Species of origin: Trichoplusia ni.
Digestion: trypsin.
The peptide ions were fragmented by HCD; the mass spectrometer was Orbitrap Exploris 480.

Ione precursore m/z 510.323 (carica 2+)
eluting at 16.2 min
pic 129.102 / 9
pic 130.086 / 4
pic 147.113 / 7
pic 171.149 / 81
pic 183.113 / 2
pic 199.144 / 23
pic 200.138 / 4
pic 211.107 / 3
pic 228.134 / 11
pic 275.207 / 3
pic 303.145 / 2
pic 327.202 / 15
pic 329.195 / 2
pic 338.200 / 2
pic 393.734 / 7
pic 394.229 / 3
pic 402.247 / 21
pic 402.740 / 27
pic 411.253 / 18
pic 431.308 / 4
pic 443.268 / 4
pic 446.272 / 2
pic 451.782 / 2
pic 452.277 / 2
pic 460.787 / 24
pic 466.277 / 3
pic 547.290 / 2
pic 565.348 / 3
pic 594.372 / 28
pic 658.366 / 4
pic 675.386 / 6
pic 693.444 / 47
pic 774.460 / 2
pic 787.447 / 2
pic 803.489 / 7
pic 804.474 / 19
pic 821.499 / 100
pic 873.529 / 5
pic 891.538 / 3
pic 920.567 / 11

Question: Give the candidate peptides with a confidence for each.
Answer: VVQVYRKK
Posterior probability: 0.99

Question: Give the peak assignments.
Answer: y6 821.499, a2 171.149, y5 693.444, y4 594.372, y6-NH3++ 402.740, y7++ 460.787, b2 199.144, y6-NH3 804.474, y6++ 411.253, b3 327.202, y7 920.567, int VQ 228.134, y1-H2O 129.102, y1 147.113, b7 873.529, int VQ-CO 200.138, y1-NH3 130.086, y3 431.308, y2 275.207, y7-NH3++ 452.277

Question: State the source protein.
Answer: 60S ribosomal protein L26 (LOC113505833, A0A7E5WUF4), residues 70 to 77.

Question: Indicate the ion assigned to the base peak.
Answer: The ion observed at m/z 821.499 is y6. It represents the last 6 residues (QVYRKK), charge 1+.

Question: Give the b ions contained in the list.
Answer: b2, b3 and b7.